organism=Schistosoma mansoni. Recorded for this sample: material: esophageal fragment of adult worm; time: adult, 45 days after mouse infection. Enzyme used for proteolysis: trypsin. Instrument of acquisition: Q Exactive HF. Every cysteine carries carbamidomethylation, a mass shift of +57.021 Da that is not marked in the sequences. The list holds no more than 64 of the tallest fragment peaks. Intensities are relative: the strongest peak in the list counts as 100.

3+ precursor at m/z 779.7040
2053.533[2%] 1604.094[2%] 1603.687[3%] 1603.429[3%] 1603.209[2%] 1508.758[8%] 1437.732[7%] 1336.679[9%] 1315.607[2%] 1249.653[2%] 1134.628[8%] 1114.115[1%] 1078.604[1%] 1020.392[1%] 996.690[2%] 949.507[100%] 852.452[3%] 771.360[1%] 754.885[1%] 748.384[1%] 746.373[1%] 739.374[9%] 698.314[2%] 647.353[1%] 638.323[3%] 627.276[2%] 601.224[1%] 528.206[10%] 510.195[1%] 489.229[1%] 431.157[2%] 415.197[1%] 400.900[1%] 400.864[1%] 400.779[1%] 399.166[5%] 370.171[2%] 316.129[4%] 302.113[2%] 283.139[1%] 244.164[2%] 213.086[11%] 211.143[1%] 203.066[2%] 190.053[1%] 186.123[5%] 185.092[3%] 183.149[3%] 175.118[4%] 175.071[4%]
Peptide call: DSPDWEVATSDGKPITSNYVR - 0.99
Mods: none
Calculated monoisotopic mass: 2336.0921 Da
Precursor mass error: -0.8 ppm
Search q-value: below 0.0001
Precursor neutral mass: 2336.090 Da
Stretches of unproven order: D1-S2, P3-W5, E6-V7, G12-K13, S17-V20
Peak labels: y1 at 175.12, y5 at 638.32, y6 at 739.37, y7 at 852.45, y8 at 949.51, y10 at 1134.63, y11 at 1249.65, y12 at 1336.68, y13 at 1437.73, y14 at 1508.76, y14++ at 754.89, b2 at 203.07, b5 at 601.22, y14-NH3++ at 746.37, a2 at 175.07, internal-PI-CO at 183.15, internal-SP at 185.09, internal-GK at 186.12, internal-PI at 211.14, internal-PD at 213.09, internal-DW at 302.11, internal-WE at 316.13, internal-PDW at 399.17, internal-WEV at 415.20, internal-DWE at 431.16, internal-PDWE at 528.21, internal-PDWEV at 627.28, internal-PDWEVA at 698.31